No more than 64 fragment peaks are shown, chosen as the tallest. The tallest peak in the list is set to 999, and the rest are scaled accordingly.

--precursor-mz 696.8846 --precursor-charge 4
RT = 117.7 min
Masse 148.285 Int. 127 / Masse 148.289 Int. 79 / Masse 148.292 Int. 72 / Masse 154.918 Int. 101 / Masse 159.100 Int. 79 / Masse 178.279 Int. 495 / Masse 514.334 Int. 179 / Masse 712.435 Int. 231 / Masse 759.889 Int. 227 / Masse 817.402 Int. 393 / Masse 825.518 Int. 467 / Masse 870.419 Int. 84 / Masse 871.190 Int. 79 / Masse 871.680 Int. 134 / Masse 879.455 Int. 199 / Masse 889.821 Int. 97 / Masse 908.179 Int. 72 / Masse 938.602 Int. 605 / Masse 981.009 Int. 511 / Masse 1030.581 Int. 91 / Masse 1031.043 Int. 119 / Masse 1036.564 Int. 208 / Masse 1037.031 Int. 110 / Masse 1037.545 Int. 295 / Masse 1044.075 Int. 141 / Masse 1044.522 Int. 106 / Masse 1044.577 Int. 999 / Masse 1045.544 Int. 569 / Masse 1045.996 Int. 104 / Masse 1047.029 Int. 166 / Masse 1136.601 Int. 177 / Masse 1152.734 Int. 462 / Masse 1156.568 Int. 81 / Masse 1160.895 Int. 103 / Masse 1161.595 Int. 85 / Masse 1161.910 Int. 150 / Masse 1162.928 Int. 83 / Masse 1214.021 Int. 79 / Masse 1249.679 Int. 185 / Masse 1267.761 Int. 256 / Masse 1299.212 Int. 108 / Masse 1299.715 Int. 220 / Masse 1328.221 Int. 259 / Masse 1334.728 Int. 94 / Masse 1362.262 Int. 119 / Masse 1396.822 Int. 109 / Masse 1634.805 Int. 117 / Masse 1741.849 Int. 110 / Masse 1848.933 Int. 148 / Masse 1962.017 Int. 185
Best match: TAVKPTPIILTDQGM(+15.99)DLTSLAVEARK, 90%
Modifications: oxidation on M15
Elemental formula: C121H210N32O40S
Mass error: -0.4 ppm
Share of listed intensity explained: 45%
Backbone bonds with an ion: 8 of 25
Source protein: Protein bassoon (Bsn, O88737)
Taxon: Mus musculus
Ion assignments: 514.334 -> c(5)+, 712.435 -> c(7)+, 759.889 -> z(14)++, 817.402 -> z(15)++, 825.518 -> c(8)+, 889.821 -> z(25)+++, 938.602 -> c(9)+, 981.009 -> z(18)++, 1037.545 -> z(19)++, 1136.601 -> z(21)++, 1152.734 -> c(11)+, 1267.761 -> c(12)+, 1328.221 -> c(25)++, 1634.805 -> z(15)+H+, 1848.933 -> z(17)+H+, 1962.017 -> z(18)+H+

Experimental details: Derived from Mus musculus. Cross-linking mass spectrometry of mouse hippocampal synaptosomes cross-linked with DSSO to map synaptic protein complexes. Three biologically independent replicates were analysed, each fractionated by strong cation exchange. Proteolytic enzyme: trypsin. Tandem mass spectra were obtained on LTQ Orbitrap by means of ETD fragmentation.